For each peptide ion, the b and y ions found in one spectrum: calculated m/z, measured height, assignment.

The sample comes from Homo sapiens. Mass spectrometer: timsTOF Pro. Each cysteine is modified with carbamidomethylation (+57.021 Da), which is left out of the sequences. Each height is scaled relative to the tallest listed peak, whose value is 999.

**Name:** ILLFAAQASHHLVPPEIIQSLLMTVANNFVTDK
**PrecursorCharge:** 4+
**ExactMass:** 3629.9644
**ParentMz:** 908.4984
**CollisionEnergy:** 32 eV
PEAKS
462.256[661] "y4"
701.404[999] "b13++"
723.367[572] "y6"
837.410[586] "y7"
908.447[331] "y8"
1140.149[386] "b21++"
1196.691[475] "b22++"
//

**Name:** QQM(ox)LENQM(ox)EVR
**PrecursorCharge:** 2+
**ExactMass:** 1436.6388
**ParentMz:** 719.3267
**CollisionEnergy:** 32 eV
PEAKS
403.230[999] "y3"
517.244[227] "b4"
550.265[478] "y4"
678.324[870] "y5"
792.367[797] "y6"
888.388[619] "b7"
921.409[374] "y7"
1034.494[527] "y8"
1181.529[245] "y9"
1263.534[251] "b10"
//

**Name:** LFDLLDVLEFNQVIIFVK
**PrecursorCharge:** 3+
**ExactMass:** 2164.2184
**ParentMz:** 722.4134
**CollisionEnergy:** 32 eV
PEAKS
261.160[659] "b2"
376.187[999] "b3"
393.250[815] "y3"
480.797[964] "y8++"
489.271[680] "b4"
506.334[71] "y4"
554.332[786] "y9++"
602.355[808] "b5"
618.853[397] "y10++"
619.418[794] "y5"
675.395[482] "y11++"
717.382[794] "b6"
718.486[631] "y6"
724.929[645] "y12++"
782.443[688] "y13++"
816.450[560] "b7"
846.545[510] "y7"
929.534[567] "b8"
960.588[191] "y8"
1058.577[517] "b9"
1107.656[248] "y9"
1236.699[142] "y10"
1319.688[170] "b11"
//

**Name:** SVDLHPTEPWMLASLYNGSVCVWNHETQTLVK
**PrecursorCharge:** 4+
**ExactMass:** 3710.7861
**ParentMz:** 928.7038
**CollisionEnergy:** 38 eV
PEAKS
302.135[992] "b3"
460.313[880] "y4"
488.740[734] "b9++"
552.278[748] "b5"
581.780[655] "b10++"
588.372[602] "y5"
628.325[761] "y10++"
647.300[655] "b11++"
677.859[542] "y11++"
689.419[668] "y6"
703.842[860] "b12++"
739.361[172] "b13++"
757.875[893] "y12++"
782.877[430] "b14++"
807.409[457] "y13++"
839.419[298] "b15++"
850.925[860] "y14++"
879.421[986] "b8"
879.436[443] "y15++"
936.457[490] "y16++"
955.521[430] "y8"
976.473[304] "b9"
1017.989[999] "y17++"
1069.564[410] "y9"
1074.531[926] "y18++"
1118.047[913] "y19++"
1153.565[946] "y20++"
1162.553[298] "b10"
1210.107[721] "y21++"
1255.643[258] "y10"
1275.628[410] "y22++"
1293.593[364] "b11"
1406.677[73] "b12"
//

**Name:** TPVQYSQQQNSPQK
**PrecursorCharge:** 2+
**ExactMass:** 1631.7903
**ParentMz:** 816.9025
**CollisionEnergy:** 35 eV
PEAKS
372.224[999] "y3"
426.235[505] "b4"
459.256[407] "y4"
573.299[576] "y5"
589.298[434] "b5"
676.330[364] "b6"
804.389[293] "b7"
932.447[163] "b8"
957.475[369] "y8"
1207.570[342] "y10"
//